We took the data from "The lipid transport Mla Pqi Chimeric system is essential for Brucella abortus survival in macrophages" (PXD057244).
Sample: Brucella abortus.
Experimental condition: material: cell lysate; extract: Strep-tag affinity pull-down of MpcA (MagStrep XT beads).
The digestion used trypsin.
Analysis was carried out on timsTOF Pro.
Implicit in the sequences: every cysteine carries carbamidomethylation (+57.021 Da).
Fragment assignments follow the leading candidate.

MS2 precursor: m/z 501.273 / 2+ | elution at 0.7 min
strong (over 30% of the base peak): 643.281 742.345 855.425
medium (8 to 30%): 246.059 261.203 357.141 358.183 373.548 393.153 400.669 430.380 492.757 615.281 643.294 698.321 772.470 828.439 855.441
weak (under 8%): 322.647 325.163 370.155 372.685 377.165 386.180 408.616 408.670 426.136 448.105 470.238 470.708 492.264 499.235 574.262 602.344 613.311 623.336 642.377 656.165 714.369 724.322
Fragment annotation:
m/z 602.344: y5
m/z 643.281: b6
m/z 742.345: b7 +V
m/z 855.425: b8 +I
m/z 615.281: a6
m/z 492.264: p-H2O²⁺
m/z 492.757: p-NH3²⁺
Proposed sequence: EGGRNEVIK
Assignment confidence: very high, 98%
Mods: none; Formula: C41H72N14O15; Theoretical neutral mass: 1000.5302 Da; Share of listed intensity explained: 44%; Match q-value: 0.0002; Protein: Small ribosomal subunit protein uS19 (rpsS, Q57CR2); Organism: Brucella abortus; Neutral mass: 1000.531 Da; Residues the ladder does not order: E1-R4, N5-E6